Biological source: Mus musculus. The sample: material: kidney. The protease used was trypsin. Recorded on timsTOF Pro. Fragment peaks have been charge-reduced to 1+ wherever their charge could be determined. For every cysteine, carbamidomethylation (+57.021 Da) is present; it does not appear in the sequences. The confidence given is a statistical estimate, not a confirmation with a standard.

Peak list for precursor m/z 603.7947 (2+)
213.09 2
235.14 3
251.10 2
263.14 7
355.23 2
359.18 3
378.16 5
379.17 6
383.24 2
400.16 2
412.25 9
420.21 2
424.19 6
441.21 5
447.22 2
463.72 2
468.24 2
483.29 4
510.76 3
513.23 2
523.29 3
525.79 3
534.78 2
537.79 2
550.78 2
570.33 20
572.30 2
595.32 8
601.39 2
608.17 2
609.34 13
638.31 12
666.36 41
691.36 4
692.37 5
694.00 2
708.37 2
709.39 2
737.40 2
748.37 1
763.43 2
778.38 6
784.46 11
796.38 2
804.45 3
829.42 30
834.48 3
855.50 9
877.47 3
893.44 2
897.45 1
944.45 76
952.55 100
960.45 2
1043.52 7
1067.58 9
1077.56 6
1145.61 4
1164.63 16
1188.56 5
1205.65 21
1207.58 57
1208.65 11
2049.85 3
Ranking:
- YVDYGGYK[+86.0368]R (0.90)
Modifications: hydroxyisobutyrylation on K8
Chemical formula: C56H79N13O17
Monoisotopic mass: 1205.5717 Da
Error: +2.6 ppm
Matched intensity: 30%
Protein match: A-kinase anchor protein 1, mitochondrial (Akap1, O08715)
Protein positions: 747-755
Residues whose order the peaks leave open: G6-R9
Annotation:
213.09 2 none
235.14 3 a2
251.10 2 none
263.14 7 b2
355.23 2 none
359.18 3 none
378.16 5 none
379.17 6 none
383.24 2 none
400.16 2 none
412.25 9 none
420.21 2 none
424.19 6 none
441.21 5 none
447.22 2 none
463.72 2 y7-H2O++
468.24 2 none
483.29 4 none
510.76 3 none
513.23 2 none
523.29 3 none
525.79 3 none
534.78 2 none
537.79 2 none
550.78 2 none
570.33 20 none
572.30 2 none
595.32 8 none
601.39 2 none
608.17 2 none
609.34 13 y4
638.31 12 none
666.36 41 y5
691.36 4 none
692.37 5 none
694.00 2 none
708.37 2 none
709.39 2 none
737.40 2 none
748.37 1 none
763.43 2 none
778.38 6 none
784.46 11 none
796.38 2 none
804.45 3 none
829.42 30 y6
834.48 3 none
855.50 9 none
877.47 3 none
893.44 2 none
897.45 1 none
944.45 76 y7
952.55 100 none
960.45 2 none
1043.52 7 y8
1067.58 9 none
1077.56 6 none
1145.61 4 none
1164.63 16 none
1188.56 5 none
1205.65 21 none
1207.58 57 none
1208.65 11 none
2049.85 3 none